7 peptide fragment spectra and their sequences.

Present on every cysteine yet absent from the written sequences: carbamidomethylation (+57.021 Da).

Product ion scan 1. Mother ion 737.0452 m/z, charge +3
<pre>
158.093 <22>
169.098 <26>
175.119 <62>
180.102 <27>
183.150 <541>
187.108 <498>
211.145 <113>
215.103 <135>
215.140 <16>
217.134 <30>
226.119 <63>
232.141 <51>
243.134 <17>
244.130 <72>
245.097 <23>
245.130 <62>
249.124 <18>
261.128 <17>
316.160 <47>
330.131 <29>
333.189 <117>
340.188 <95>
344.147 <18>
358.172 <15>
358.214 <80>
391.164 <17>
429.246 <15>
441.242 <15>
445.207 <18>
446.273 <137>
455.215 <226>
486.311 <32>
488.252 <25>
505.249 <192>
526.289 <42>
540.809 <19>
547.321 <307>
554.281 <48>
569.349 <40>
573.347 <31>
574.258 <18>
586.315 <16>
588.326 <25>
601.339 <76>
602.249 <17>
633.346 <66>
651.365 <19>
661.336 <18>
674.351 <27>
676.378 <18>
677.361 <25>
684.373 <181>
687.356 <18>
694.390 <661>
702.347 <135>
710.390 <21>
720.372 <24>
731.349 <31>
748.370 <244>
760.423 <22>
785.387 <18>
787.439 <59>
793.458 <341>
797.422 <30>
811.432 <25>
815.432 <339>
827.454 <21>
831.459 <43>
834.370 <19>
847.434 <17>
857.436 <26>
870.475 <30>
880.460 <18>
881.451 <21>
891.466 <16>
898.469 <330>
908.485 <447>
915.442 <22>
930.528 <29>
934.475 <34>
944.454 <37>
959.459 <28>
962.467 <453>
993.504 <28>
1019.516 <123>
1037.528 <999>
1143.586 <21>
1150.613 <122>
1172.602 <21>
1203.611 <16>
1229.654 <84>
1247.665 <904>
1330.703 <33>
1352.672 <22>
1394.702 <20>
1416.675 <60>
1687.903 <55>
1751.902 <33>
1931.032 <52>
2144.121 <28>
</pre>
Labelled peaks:
ion	m/z
y1+ +R	175.119
y2+ +G	232.141
y3+ +T	333.189
y4+ +I	446.273
y5+ +T	547.321
y6+ +F	694.390
y7+ +V	793.458
y8+ +D	908.485
y9+ +E	1037.528
y10+ +I	1150.613
y11+ +P	1247.665
y12+ +M(ox)	1394.702
y15+ +PFL	1751.902
b2+ +DV	215.103
b3+ +D	330.131
b6+ +KPF	702.347
b7+ +L	815.432
b8+ +M(ox)	962.467
b10+ +PI	1172.602
b12+ +ED	1416.675
y1-NH3+	158.093
y3-NH3+	316.160
y4-NH3+	429.246
y6-H2O+	676.378
y6-NH3+	677.361
y8-NH3+	891.466
y9-H2O+	1019.516
y11-H2O+	1229.654
y12-CH4SO+	1330.703
y15-CH4SO+	1687.903
y17-CH4SO+	1931.032
b7-H2O+	797.422
b8-CH4SO+	898.469
b8-H2O+	944.454
b12-CH4SO+	1352.672
a2+	187.108
a6+	674.351
a7+	787.439
a8+	934.475
internal PI-CO	183.150
internal PI	211.145
internal TI	215.140
internal PF-CO	217.134
internal IE	243.134
internal DK	244.130
internal M(ox)P	245.097
internal PF	245.130
internal FT	249.124
internal LM(ox)	261.128
internal PIE	340.188
internal EDV	344.147
internal PFL	358.214
internal PIED	455.215
internal KPFL	486.311
internal DKPF	488.252
internal PFLM(ox)	505.249
internal PIEDV	554.281
Likeliest peptide: DVDKPFLM(ox)PIEDVFTITGR [99%]

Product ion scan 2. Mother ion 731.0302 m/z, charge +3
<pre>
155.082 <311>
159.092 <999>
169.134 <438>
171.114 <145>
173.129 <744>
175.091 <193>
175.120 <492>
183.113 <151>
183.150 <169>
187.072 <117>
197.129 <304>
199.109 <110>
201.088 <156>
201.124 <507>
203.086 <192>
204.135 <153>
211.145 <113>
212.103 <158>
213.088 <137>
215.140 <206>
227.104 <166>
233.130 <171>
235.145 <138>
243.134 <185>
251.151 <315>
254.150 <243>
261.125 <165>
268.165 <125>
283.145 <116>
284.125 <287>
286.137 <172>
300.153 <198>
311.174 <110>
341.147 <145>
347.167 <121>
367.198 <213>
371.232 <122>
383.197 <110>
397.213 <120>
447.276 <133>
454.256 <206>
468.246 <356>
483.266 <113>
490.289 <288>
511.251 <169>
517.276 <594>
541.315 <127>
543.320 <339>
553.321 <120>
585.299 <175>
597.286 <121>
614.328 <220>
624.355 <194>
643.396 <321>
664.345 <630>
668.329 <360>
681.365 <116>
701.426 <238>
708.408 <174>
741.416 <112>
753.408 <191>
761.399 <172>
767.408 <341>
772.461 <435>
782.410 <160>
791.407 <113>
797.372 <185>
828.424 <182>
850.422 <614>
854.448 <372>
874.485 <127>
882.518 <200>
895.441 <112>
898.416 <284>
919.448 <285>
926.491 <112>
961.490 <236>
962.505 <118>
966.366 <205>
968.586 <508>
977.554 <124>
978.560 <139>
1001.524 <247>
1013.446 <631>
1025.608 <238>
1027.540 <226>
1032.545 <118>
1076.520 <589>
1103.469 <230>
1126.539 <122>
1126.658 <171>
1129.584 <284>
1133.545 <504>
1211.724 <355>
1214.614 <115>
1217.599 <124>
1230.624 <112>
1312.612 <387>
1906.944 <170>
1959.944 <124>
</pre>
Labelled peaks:
ion	m/z
y7+	701.426
y8+ +A	772.461
y10+ +PV	968.586
y11+ +G	1025.608
y12+ +T	1126.658
b2+ +AM	203.086
y2-NH3+	201.124
a2+	175.091
Likeliest peptide: AMAEMGDPYVTGPVAEAVIAAK [90%]

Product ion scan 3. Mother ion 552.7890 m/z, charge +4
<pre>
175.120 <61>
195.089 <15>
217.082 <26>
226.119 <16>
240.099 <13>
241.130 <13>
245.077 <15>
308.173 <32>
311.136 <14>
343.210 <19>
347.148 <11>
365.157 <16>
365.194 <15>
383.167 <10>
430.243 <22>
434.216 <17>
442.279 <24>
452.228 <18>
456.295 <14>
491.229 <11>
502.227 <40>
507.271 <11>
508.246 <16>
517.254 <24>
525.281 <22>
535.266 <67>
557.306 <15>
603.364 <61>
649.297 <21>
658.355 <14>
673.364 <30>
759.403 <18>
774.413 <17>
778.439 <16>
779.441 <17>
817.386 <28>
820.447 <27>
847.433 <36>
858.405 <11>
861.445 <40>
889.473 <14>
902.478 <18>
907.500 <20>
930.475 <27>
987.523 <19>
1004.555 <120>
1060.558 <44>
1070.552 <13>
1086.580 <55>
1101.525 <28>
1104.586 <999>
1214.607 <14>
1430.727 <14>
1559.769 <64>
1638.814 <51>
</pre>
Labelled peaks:
ion	m/z
y1+ +R	175.120
y3+ +PA	343.210
y4+ +V	442.279
y5+ +D	557.306
y6+ +T	658.355
y7+ +T	759.403
b4+	452.228
b4-H2O+	434.216
b5-H2O+	535.266
Likeliest peptide: ADKHTTPTANTPTITTDVPAR [90%]

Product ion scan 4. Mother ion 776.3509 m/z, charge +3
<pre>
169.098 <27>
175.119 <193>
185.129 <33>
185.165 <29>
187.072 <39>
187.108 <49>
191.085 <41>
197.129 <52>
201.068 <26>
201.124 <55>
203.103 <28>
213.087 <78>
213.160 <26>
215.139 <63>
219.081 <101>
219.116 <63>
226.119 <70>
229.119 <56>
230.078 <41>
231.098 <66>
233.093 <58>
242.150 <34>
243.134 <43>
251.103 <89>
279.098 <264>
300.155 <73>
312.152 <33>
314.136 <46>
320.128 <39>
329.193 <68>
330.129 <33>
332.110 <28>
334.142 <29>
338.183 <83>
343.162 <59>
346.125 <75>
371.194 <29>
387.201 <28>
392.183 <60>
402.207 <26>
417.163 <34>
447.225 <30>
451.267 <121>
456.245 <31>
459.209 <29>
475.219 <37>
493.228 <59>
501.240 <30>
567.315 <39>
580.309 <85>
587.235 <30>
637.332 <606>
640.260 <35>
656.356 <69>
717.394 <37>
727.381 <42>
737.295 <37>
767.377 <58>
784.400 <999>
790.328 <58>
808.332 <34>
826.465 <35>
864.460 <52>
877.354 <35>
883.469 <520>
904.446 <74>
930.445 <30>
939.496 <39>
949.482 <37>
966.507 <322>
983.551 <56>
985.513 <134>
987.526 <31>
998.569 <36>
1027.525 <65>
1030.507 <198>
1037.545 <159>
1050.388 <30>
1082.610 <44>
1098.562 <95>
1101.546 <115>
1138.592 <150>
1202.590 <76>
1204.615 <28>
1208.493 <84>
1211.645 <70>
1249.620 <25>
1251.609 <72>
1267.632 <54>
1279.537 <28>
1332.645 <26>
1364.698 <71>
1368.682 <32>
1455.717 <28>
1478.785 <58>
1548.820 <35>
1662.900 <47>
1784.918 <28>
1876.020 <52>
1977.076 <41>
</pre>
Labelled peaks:
ion	m/z
y1+ +R	175.119
y2+ +Y	338.183
y3+ +L	451.267
y4+ +E	580.309
y5+ +G	637.332
y6+ +F	784.400
y7+ +V	883.469
y8+ +M(ox)	1030.507
y9+ +A	1101.546
y10+ +T	1202.590
b2+ +YD	279.098
b3+ +L	392.183
b4+ +T	493.228
b6+ +ED	737.295
b7+ +A	808.332
y6-NH3+	767.377
y8-CH4SO+	966.507
y9-CH4SO+	1037.545
y10-CH4SO+	1138.592
y11-CH4SO+	1267.632
y12-CH4SO+	1368.682
y13-CH4SO+	1455.717
b4-H2O+	475.219
b7-H2O+	790.328
b8-H2O+	877.354
b11-H2O+	1208.493
b12-H2O+	1279.537
a2+	251.103
internal DA	187.072
internal AM(ox)-CO	191.085
internal LT-H2O	197.129
internal DL-CO	201.124
internal TE-CO	203.103
internal TE-H2O	213.087
internal LT	215.139
internal AM(ox)	219.081
internal DL	229.119
internal TE	231.098
internal EL	243.134
internal GEL	300.155
internal TAM(ox)	320.128
internal FGE	334.142
internal TED	346.125
internal TEDA	417.163
internal FGEL	447.225
internal DLTE	459.209
Likeliest peptide: YDLTEDASTETAM(ox)VFGELYR [99%]

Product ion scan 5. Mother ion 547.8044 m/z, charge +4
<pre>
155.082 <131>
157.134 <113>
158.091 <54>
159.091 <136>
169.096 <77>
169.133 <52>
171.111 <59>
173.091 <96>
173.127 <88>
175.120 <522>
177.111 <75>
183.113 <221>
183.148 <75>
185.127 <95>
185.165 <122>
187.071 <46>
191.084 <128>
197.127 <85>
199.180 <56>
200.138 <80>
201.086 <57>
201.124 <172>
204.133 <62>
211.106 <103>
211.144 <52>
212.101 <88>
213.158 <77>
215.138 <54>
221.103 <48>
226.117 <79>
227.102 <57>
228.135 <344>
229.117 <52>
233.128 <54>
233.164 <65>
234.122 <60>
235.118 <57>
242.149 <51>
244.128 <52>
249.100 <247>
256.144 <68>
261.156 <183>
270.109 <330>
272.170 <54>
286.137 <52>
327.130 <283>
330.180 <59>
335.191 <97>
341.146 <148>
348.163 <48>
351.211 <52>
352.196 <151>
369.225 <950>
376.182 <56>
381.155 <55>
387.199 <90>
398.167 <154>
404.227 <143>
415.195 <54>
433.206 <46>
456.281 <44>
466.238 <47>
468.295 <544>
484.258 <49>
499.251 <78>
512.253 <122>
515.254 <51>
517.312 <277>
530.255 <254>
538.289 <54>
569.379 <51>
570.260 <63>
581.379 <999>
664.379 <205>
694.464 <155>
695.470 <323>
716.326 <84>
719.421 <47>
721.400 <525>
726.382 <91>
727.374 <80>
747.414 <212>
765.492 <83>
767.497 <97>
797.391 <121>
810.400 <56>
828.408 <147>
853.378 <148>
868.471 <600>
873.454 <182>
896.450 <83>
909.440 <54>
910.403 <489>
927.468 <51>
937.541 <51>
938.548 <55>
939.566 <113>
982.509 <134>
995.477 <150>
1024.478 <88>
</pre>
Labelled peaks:
ion	m/z
y1+ +R	175.120
y2+ +P	272.170
y3+ +P	369.225
y4+ +V	468.295
y5+ +I	581.379
y6+ +I	694.464
y7+ +A	765.492
y9+ +GD	937.541
b2+ +IA	185.127
b5+ +ATV	456.281
b9+	828.408
b10+ +V	927.468
y1-NH3+	158.091
y3-H2O+	351.211
y3-NH3+	352.196
b9-H2O+	810.400
a2+	157.134
internal GPG	212.101
internal AGP	226.117
internal VAG	228.135
internal AAT	244.128
internal PGD	270.109
internal GPGD	327.130
internal PGDA	341.146
y9+ 13C	938.548
Likeliest peptide: IAATVGGEEVVAGPGDAIIVPPR [99%]

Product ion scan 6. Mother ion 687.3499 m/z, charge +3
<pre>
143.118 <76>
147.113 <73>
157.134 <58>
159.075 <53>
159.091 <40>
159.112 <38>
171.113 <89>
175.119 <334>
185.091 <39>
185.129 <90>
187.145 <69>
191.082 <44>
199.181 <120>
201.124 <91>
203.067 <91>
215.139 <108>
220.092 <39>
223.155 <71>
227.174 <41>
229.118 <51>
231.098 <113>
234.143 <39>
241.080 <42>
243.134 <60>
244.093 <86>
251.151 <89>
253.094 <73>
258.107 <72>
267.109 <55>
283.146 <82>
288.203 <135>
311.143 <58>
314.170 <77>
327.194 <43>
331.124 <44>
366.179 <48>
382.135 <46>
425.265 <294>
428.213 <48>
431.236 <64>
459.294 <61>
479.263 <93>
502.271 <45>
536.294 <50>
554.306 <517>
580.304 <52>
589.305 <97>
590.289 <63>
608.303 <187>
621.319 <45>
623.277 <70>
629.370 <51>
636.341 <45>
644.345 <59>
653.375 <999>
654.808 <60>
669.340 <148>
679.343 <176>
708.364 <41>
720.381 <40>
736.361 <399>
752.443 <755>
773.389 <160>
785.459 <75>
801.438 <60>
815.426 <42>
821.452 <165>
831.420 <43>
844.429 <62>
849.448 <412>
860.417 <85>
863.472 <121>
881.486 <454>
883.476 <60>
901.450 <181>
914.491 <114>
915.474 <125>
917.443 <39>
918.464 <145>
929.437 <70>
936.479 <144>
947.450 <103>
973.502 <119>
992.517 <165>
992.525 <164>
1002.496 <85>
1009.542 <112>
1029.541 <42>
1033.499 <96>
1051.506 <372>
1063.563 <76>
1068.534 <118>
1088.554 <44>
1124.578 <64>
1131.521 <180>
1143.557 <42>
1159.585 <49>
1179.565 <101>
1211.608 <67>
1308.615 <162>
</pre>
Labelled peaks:
ion	m/z
y1+ +R	175.119
y2+ +L	288.203
y3+ +H	425.265
y4+ +E	554.306
y5+ +V	653.375
y5++	327.194
y6+ +V	752.443
y7+ +E	881.486
y8+ +Q	1009.542
y9+ +D	1124.578
y10+ +S	1211.608
y16++	917.443
b2+ +LL	227.174
b4+ +DH	479.263
b5+ +E	608.303
b6+ +A	679.343
b7+ +G	736.361
b8+ +L	849.448
b9+ +S	936.479
b10+ +D	1051.506
b11+ +Q	1179.565
b11++	590.289
b12+ +E	1308.615
b12++	654.808
y4-H2O+	536.294
y5-NH3+	636.341
y7-H2O+	863.472
y8-NH3+	992.517
b9-H2O+	918.464
b10-H2O+	1033.499
a2+	199.181
a7+	708.364
a8+	821.452
internal GL-CO	143.118
internal GL	171.113
internal LS	201.124
internal SD	203.067
internal HL-CO	223.155
internal LD	229.118
internal DQ	244.093
internal HL	251.151
internal DH	253.094
internal QE	258.107
internal HE	267.109
internal SDQ	331.124
internal LDH	366.179
internal DHE	382.135
Likeliest peptide: LLDHEAGLSDQEVVEHLR [99%]

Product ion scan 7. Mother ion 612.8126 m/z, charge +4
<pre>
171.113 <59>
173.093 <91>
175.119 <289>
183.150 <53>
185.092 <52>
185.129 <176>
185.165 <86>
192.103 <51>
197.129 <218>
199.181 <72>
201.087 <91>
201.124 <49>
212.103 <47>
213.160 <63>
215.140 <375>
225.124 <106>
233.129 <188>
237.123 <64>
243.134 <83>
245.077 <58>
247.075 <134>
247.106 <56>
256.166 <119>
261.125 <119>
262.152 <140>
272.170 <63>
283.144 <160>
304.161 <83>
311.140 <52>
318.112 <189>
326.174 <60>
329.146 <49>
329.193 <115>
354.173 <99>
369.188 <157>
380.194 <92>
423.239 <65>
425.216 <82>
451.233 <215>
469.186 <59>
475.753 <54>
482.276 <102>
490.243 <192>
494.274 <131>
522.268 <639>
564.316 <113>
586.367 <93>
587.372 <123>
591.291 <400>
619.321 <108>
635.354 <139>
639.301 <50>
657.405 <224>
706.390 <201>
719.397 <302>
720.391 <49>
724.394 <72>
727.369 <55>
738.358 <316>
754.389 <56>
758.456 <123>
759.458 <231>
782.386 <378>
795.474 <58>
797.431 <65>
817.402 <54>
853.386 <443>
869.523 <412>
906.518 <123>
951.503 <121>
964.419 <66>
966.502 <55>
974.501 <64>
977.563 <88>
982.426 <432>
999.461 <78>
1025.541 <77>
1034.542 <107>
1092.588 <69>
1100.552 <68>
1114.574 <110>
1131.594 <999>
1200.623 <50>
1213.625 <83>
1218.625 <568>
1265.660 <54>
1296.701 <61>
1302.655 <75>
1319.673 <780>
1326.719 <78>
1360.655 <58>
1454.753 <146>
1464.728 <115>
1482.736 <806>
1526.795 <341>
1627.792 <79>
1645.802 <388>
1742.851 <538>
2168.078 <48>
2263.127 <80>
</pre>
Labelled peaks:
ion	m/z
y1+ +R	175.119
y3+ +PG	329.193
y6+ +FSR	719.397
y9+ +SLD	1034.542
y10+ +P	1131.594
y11+ +S	1218.625
y12+ +T	1319.673
y13+ +Y	1482.736
y14+ +Y	1645.802
y15+ +P	1742.851
b2+ +IA	185.129
b7+	564.316
b8+ +A	635.354
b9+ +A	706.390
b11+ +PY	966.502
y7-NH3+	817.402
y10-NH3+	1114.574
y11-H2O+	1200.623
y12-NH3+	1302.655
y13-H2O+	1464.728
y14-H2O+	1627.792
b22-NH3++	1100.552
internal PGG	212.103
internal PPGGA	380.194
internal PGGAAA	425.216
internal PPGGAA	451.233
Likeliest peptide: IAPPGGAAAPYYTSPSLDFSRPGR [99%]

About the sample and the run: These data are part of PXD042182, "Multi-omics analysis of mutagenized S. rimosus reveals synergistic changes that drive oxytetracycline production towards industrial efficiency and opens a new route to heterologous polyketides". Taxonomy: Streptomyces rimosus subsp. rimosus. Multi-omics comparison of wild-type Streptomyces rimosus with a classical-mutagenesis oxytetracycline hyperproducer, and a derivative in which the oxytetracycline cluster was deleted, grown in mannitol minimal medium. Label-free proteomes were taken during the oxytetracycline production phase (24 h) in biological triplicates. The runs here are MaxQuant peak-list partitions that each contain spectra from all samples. Proteins were proteolysed with trypsin. Spectra were acquired on Q Exactive HF. Charge deconvolution was applied to those fragments whose charge was readable.